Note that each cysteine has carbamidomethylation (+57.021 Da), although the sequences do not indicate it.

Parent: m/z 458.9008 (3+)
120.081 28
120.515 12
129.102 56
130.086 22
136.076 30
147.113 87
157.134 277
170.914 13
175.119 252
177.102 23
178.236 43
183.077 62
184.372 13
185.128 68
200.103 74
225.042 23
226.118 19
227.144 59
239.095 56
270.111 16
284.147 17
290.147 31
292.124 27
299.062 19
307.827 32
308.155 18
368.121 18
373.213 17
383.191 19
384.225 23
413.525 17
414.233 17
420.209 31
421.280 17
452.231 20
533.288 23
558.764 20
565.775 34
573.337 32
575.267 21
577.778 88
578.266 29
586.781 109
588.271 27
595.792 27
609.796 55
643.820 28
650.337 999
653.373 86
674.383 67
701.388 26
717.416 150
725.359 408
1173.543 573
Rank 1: ALGPDRN(deam)GFRDR
Estimated confidence: 45%
Peak annotations: 175.12: y1, 290.15: y2, 650.34: y5, 383.19: y6(2+), 595.79: y10(2+), 185.13: b2, 725.36: b7, 452.23: y7-H2O(2+), 558.76: y9-NH3(2+), 1173.54: y10-NH3, 586.78: y10-H2O(2+), 643.82: y11-NH3(2+), 157.13: a2, 270.11: internal GPD, 120.08: immonium F

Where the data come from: The study's record names Spodoptera frugiperda and Trichoplusia ni. Recorded for this sample: strain: High Five; material: cells; extract: tryptic peptides, high pH reversed-phase prefractionated; method: MaxQuant Andromeda peak list, HCD FTMS. enzyme=trypsin. Processing: isotope clusters collapsed and converted to charge 1; other peaks left as measured.